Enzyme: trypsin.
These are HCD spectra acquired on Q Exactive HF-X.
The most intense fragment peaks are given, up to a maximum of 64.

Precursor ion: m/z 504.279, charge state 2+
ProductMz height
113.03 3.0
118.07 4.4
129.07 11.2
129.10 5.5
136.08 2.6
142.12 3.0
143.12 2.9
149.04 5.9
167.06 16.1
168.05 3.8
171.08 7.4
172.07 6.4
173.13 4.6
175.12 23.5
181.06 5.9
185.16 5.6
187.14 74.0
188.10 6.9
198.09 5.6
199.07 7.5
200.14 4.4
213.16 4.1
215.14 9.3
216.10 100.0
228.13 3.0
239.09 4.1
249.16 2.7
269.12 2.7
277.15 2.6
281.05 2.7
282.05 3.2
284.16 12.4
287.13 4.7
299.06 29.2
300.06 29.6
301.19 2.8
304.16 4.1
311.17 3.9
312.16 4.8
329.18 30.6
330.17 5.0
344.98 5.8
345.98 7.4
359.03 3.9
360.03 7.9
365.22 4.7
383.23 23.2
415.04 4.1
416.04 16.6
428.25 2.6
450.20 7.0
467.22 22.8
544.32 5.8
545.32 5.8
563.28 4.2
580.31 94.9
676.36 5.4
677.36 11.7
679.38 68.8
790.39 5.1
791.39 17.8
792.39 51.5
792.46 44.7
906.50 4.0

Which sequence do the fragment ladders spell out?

From precursor m/z 504.279 and charge 2+, the neutral mass comes to 1006.543 Da.

For the y series, read from the C-terminus and start from water plus a proton (19.018):
y1 175.12: +156.10 = R
y2 304.16: +129.04 = E
y3 467.22: +163.06 = Y
y4 580.31: +113.09 = L/I
y5 679.38: +99.07 = V
y6 792.46: +113.08 = L/I
y7 906.50: +114.04 = N
Delta mass, final y ion to intact peptide (MH+): 101.05 = T

Starting from a proton (1.007), the b series reads from the N-terminus:
b2 216.10: +215.09 = possibly N + T, or Q + S (order not shown)
b3 329.18: +113.08 = L/I
b4 428.25: +99.07 = V

With a calculated mass of 1006.545 Da, TNLVLYER is the matched peptide. The masses do not tell L from I, so that choice is not read from the ladders.

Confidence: 0.99
Fragment assignments:
y1: 175.12
y2: 304.16
y3: 467.22
y4: 580.31
y5: 679.38
y6: 792.46
y7: 906.50
b2: 216.10
b3: 329.18
b4: 428.25
y2-NH3: 287.13
y3-NH3: 450.20
y4-NH3: 563.28
b2-H2O: 198.09
b2-NH3: 199.07
b3-H2O: 311.17
b3-NH3: 312.16
a2: 188.10
a3: 301.19
internal-LV-CO: 185.16
internal-NL-CO: 200.14
internal-LV: 213.16
internal-NL: 228.13
internal-LY-CO: 249.16
internal-LY: 277.15
Imm-Y: 136.08